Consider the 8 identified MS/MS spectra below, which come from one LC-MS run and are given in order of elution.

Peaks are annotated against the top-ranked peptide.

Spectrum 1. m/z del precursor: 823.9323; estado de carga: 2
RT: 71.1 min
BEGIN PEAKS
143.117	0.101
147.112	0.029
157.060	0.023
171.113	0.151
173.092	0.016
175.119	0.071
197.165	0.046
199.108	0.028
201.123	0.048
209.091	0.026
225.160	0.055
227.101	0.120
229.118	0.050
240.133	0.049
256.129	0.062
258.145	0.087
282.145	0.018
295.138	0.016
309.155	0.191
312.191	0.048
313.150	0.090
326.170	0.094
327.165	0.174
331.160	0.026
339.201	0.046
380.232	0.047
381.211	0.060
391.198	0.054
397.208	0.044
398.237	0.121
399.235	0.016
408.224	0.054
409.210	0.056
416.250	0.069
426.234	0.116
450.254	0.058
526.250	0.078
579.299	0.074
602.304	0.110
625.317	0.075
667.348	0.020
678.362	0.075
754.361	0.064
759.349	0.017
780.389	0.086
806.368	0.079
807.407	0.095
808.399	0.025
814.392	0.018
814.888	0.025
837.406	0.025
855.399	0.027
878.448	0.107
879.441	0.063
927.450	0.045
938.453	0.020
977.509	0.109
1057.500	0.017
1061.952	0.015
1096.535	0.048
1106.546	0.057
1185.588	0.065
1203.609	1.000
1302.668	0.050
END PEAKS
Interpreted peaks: 147.11 is y1 | 450.25 is y4 | 579.30 is y5 | 678.36 is y6 | 807.41 is y7 | 878.45 is y8 | 977.51 is y9 | 1106.55 is y10 | 1203.61 is y11 | 602.30 is y11++ | 1302.67 is y12 | 171.11 is b2 | 258.15 is b3 | 1185.59 is y11-H2O | 240.13 is b3-H2O | 327.17 is b4-H2O | 426.23 is b5-H2O | 143.12 is a2 | 199.11 is internal PE-CO | 201.12 is internal LS | 209.09 is internal PE-H2O | 227.10 is internal PE | 229.12 is internal EV | 326.17 is internal VPE | 397.21 is internal PEVA | 526.25 is internal PEVAE | 625.32 is internal PEVAEV
Likeliest peptide: GLSSVPEVAEVETTTK
Reliability: probable
Molecular formula: C70H119N17O28
Backbone bonds with an ion: 12 of 15
From protein: Microtubule-associated protein 2 (Map2, P15146)

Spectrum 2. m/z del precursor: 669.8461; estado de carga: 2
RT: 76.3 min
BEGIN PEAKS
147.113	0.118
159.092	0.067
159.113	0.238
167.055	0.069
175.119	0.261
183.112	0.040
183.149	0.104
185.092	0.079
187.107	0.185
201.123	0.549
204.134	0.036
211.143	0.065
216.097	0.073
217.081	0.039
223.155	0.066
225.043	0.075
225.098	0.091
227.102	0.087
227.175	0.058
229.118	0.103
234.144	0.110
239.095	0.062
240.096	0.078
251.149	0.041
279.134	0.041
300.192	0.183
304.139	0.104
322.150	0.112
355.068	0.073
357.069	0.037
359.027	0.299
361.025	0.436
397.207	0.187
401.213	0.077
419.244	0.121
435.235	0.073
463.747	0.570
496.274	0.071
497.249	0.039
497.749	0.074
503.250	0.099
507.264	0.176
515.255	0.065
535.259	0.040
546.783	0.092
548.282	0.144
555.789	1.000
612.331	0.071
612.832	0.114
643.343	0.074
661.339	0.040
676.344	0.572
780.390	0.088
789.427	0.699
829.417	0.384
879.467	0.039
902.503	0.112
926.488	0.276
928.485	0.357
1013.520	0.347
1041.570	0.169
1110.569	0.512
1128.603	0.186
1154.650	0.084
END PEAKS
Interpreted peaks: 175.12 is y1 | 419.24 is y3 | 548.28 is y4 | 676.34 is y5 | 789.43 is y6 | 926.49 is y7 | 463.75 is y7++ | 1013.52 is y8 | 507.26 is y8++ | 1110.57 is y9 | 555.79 is y9++ | 612.33 is y10++ | 229.12 is b2 | 546.78 is y9-H2O++ | 201.12 is a2 | 183.15 is internal LP-CO | 185.09 is internal PS | 211.14 is internal LP | 223.16 is internal HI-CO | 225.10 is internal SH | 251.15 is internal HI | 304.14 is internal PSH-H2O | 322.15 is internal PSH | 435.24 is internal LPSH
Likeliest peptide: DLPSHIQEMLR
Reliability: secure
Molecular formula: C57H95N17O18S
Backbone bonds with an ion: 9 of 10

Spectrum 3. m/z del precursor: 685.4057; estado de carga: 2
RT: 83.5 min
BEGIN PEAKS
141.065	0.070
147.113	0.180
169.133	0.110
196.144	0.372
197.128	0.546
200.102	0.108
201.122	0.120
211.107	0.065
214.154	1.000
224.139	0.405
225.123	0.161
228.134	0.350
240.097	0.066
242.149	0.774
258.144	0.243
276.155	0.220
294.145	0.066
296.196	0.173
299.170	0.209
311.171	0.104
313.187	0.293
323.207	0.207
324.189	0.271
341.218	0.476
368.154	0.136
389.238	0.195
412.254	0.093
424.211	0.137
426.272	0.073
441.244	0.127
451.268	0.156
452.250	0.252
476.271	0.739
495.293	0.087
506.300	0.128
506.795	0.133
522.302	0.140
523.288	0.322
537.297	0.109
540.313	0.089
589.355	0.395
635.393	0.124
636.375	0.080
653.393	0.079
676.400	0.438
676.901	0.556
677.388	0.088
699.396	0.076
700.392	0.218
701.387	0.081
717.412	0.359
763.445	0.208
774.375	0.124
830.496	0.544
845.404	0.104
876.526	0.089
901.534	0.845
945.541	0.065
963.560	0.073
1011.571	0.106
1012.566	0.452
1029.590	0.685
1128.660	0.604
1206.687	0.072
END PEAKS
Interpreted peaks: 147.11 is y1 | 276.16 is y2 | 389.24 is y3 | 476.27 is y4 | 589.36 is y5 | 717.41 is y6 | 830.50 is y7 | 901.53 is y8 | 451.27 is y8++ | 1029.59 is y9 | 1128.66 is y10 | 242.15 is b2 | 341.22 is b3 | 540.31 is b5 | 653.39 is b6 | 258.14 is y2-H2O | 699.40 is y6-H2O | 700.39 is y6-NH3 | 1012.57 is y9-NH3 | 506.30 is y9-H2O++ | 224.14 is b2-H2O | 225.12 is b2-NH3 | 323.21 is b3-H2O | 324.19 is b3-NH3 | 452.25 is b4-NH3 | 522.30 is b5-H2O | 523.29 is b5-NH3 | 636.38 is b6-NH3 | 763.45 is b7-H2O | 876.53 is b8-H2O | 963.56 is b9-H2O | 214.15 is a2 | 676.40 is prec-H2O++ | 200.10 is internal QA | 201.12 is internal IS | 228.13 is internal VQ | 299.17 is internal VQA | 313.19 is internal QAL | 412.25 is internal LVQA | 426.27 is internal ALQI | 441.24 is internal QALQ | 676.90 is prec-H2O++ 13C
Likeliest peptide: QLVQALQISLEK
Reliability: secure
Molecular formula: C61H108N16O19
Backbone bonds with an ion: 10 of 11
From protein: Golgin A3 (Golga3, D3ZLD5)

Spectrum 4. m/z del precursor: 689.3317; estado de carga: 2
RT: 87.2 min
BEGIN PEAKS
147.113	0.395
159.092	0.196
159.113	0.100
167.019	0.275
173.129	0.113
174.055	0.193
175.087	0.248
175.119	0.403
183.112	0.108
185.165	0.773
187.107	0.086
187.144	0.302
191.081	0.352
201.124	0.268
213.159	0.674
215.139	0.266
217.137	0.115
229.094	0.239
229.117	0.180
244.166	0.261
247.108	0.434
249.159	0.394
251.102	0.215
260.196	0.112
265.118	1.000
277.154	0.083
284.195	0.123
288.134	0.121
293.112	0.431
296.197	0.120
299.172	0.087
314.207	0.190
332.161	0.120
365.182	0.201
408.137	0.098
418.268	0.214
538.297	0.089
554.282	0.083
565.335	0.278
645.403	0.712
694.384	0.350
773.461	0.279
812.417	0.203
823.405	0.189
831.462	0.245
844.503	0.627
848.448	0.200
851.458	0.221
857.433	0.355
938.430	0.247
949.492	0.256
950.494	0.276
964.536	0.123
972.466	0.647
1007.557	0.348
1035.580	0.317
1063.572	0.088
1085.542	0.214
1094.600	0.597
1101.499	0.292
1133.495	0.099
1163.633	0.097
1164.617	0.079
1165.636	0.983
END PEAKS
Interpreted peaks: 147.11 is y1 | 260.20 is y2 | 418.27 is y4 | 565.34 is y5 | 694.38 is y6 | 857.43 is y7 | 972.47 is y8 | 1085.54 is y9 | 293.11 is b2 | 314.21 is y3-NH3 | 265.12 is a2 | 408.14 is internal DYE
Likeliest peptide: EYIDYEFSALK
Reliability: secure
Molecular formula: C65H92N12O21
Backbone bonds with an ion: 8 of 10
From protein: 5'-3' exoribonuclease 1 (Xrn1, D4ABN8)

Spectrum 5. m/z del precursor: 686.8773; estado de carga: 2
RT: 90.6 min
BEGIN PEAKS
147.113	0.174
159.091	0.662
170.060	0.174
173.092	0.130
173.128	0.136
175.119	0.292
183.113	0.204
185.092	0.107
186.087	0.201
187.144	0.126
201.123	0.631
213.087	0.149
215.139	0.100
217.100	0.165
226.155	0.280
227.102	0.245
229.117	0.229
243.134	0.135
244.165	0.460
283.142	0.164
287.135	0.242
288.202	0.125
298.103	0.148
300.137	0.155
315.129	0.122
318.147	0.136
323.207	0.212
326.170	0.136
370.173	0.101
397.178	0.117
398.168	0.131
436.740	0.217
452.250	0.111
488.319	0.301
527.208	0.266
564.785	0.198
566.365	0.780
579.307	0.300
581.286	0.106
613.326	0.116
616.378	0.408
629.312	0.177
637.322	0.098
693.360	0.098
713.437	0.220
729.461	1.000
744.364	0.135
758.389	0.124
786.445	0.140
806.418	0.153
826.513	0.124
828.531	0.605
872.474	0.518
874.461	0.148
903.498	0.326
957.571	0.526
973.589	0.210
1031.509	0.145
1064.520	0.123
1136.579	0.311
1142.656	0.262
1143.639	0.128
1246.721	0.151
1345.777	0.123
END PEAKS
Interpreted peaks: 175.12 is y1 | 288.20 is y2 | 488.32 is y4 | 616.38 is y5 | 729.46 is y6 | 828.53 is y7 | 957.57 is y8 | 1142.66 is y10 | 213.09 is b2-H2O | 398.17 is b4-H2O | 527.21 is b5-H2O | 287.14 is internal TGQ | 315.13 is internal GQE
Likeliest peptide: ETGQEVLQSLIR
Reliability: secure
Molecular formula: C58H101N17O21
Backbone bonds with an ion: 8 of 11
From protein: Chromodomain helicase DNA binding protein 2 (Chd2, A0A0G2KA92)

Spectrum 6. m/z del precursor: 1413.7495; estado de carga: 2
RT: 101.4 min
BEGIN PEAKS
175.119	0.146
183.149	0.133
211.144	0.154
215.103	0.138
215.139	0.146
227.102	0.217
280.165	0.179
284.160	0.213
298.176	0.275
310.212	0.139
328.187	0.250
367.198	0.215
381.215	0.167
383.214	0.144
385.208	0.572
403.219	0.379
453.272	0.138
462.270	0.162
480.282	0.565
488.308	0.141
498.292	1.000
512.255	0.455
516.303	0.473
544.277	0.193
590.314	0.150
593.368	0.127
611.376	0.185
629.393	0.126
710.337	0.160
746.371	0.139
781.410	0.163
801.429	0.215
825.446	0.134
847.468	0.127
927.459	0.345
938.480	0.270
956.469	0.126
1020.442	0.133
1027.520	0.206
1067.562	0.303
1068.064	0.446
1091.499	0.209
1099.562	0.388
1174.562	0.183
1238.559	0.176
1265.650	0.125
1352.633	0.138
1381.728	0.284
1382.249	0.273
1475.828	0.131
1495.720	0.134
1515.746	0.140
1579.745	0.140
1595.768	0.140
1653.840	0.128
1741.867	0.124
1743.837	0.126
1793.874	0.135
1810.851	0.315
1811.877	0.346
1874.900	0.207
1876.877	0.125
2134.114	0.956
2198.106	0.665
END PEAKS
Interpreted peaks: 175.12 is y1 | 383.21 is y3 | 512.26 is y4 | 1020.44 is y8 | 1091.50 is y9 | 1238.56 is y10 | 1579.75 is y13 | 1874.90 is y16 | 2198.11 is y19 | 1099.56 is y19++ | 403.22 is b4 | 516.30 is b5 | 629.39 is b6 | 1475.83 is b14 | 1174.56 is y10-CH4SO | 2134.11 is y19-CH4SO | 1067.56 is y19-CH4SO++ | 284.16 is b3-H2O | 385.21 is b4-H2O | 498.29 is b5-H2O | 611.38 is b6-H2O | 488.31 is a5 | 1068.06 is y19-CH4SO++ 13C
Likeliest peptide: STLTLIPLLGTHEVIFAFVM[+15.9949]DEHAR
Reliability: secure
Molecular formula: C129H204N32O37S
Backbone bonds with an ion: 12 of 24

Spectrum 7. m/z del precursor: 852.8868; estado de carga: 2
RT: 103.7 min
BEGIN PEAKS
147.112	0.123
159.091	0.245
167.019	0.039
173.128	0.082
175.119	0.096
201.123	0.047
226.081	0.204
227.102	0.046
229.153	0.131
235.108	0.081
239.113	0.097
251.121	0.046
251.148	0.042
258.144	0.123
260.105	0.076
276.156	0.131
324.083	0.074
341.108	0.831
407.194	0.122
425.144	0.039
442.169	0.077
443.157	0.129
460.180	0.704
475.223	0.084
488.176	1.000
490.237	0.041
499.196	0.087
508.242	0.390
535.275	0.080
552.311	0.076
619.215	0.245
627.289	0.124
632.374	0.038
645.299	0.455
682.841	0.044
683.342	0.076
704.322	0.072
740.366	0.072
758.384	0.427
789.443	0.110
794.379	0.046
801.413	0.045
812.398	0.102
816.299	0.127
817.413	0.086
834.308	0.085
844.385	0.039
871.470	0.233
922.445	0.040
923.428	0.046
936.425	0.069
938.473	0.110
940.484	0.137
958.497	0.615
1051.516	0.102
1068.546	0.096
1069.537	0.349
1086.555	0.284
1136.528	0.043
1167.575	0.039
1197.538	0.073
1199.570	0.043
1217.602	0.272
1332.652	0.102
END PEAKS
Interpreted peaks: 147.11 is y1 | 276.16 is y2 | 407.19 is y3 | 508.24 is y4 | 645.30 is y5 | 758.38 is y6 | 871.47 is y7 | 958.50 is y8 | 1086.56 is y9 | 1217.60 is y10 | 682.84 is y11++ | 226.08 is b2 | 341.11 is b3 | 488.18 is b4 | 619.22 is b5 | 834.31 is b7 | 1197.54 is b10 | 258.14 is y2-H2O | 490.24 is y4-H2O | 627.29 is y5-H2O | 940.48 is y8-H2O | 1068.55 is y9-H2O | 1069.54 is y9-NH3 | 535.28 is y9-NH3++ | 1199.57 is y10-H2O | 324.08 is b3-NH3 | 816.30 is b7-H2O | 460.18 is a4 | 844.39 is prec-NH3++ | 173.13 is internal SI-CO | 201.12 is internal SI | 239.11 is internal HT | 251.15 is internal LH | 260.11 is internal MQ | 499.20 is internal HTME
Likeliest peptide: [-17.0265]-QNDFMQSILHTMEK
Reliability: secure
Molecular formula: C73H113N19O24S2
Backbone bonds with an ion: 12 of 13
From protein: Senataxin (Setx, A0A8I5ZYQ6)

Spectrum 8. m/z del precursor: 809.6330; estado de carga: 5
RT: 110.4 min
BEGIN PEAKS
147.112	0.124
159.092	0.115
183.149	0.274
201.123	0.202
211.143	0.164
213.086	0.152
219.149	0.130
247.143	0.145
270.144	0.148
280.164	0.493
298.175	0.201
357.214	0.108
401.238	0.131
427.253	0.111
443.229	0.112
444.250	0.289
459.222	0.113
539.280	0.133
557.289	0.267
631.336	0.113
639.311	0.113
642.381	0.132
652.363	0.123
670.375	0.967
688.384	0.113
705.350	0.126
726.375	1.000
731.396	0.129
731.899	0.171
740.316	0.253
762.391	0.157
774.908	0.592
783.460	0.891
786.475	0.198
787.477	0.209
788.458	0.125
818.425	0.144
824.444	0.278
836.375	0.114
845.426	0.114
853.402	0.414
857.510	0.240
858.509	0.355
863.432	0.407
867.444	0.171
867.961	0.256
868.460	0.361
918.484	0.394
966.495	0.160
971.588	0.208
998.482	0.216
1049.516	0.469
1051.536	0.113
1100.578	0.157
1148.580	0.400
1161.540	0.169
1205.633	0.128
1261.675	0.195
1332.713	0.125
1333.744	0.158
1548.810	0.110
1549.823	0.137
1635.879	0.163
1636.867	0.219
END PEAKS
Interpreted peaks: 147.11 is y1 | 444.25 is y4 | 726.38 is y7 | 863.43 is y8 | 1049.52 is y9 | 1148.58 is y10 | 1261.68 is y11 | 631.34 is y11++ | 731.40 is y13++ | 1548.81 is y14 | 774.91 is y14++ | 824.44 is y15++ | 867.96 is y16++ | 918.48 is y17++ | 557.29 is b5 | 670.38 is b6 | 783.46 is b7 | 818.43 is b15++ | 845.43 is y8-H2O | 539.28 is b5-H2O | 270.14 is b5-H2O++ | 652.36 is b6-H2O | 642.38 is a6 | 183.15 is internal LP-CO | 201.12 is internal IS | 211.14 is internal LP | 280.16 is internal PIS-H2O | 298.18 is internal PIS | 401.24 is internal LTSV | 427.25 is internal AELI | 159.09 is imm. W | 731.90 is y13++ 13C | 868.46 is y16++ 13C | 1549.82 is y14 13C
Likeliest peptide: DKAELILPNGQEVDIPISYLTSVSSLIVWHPANPAEK
Reliability: probable
Molecular formula: C184H291N45O57
Backbone bonds with an ion: 16 of 36
From protein: Microtubule-associated protein 1B (Map1b, P15205)

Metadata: The analysed material came from Rattus norvegicus. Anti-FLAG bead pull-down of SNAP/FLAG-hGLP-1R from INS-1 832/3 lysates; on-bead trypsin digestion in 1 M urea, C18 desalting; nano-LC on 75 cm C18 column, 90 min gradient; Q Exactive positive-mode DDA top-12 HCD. Recorded for this sample: material: beta cell line (insulinoma cells); extract: anti-FLAG co-immunoprecipitate, on-bead tryptic digest. Peptides were produced with trypsin as the protease. How were the spectra acquired? On Q Exactive, using HCD.